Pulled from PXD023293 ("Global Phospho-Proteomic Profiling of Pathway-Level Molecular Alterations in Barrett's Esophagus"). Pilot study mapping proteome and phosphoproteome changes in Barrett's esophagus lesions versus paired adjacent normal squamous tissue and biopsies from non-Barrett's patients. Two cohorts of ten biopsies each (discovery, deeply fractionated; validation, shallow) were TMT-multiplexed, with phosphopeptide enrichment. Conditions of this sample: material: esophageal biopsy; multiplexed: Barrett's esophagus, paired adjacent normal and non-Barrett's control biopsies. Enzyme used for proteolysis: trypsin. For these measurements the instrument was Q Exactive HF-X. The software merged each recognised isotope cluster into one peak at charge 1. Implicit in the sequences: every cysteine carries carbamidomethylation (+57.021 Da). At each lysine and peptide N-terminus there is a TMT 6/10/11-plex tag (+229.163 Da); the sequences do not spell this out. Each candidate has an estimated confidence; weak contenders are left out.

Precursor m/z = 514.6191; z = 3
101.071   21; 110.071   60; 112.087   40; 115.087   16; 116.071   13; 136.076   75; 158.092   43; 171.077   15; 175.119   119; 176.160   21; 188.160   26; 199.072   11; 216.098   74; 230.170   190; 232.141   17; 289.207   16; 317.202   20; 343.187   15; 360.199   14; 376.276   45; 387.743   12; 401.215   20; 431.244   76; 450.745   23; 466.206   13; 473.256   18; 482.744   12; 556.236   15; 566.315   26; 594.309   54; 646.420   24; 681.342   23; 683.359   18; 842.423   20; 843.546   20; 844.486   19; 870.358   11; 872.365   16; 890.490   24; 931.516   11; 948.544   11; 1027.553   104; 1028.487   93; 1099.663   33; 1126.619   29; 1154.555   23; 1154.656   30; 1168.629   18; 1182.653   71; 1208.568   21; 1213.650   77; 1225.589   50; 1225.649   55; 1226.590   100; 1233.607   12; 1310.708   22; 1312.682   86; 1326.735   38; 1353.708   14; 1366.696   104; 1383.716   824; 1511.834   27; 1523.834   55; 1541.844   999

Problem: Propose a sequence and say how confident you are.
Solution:
1. SGGYSSGKQGR (confidence 99%)

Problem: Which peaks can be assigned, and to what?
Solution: 175.119 [y1 +R]; 232.141 [y2 +G]; 360.199 [y3 +Q]; 387.743 [y5^2+ +GK]; 948.544 [y7 +SS]; 1168.629 [y9 +GY]; 1225.649 [y10 +G]; 317.202 [b1 +S]; 431.244 [b3 +GG]; 594.309 [b4 +Y]; 681.342 [b5 +S]; 1182.653 [b8 +SGK]; 1310.708 [b9 +Q]; 158.092 [y1-NH3]; 844.486 [y6-NH3]; 931.516 [y7-NH3]; 289.207 [a1]; 566.315 [a4]; 1154.656 [a8]; 1541.844 [prec]; 101.071 [Q immonium]; 112.087 [R-NH3 immonium]; 136.076 [Y immonium]; 230.170 [cleaved tag]

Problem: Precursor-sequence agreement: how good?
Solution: The m/z calculates to 514.6194, so the error is -0.6 ppm.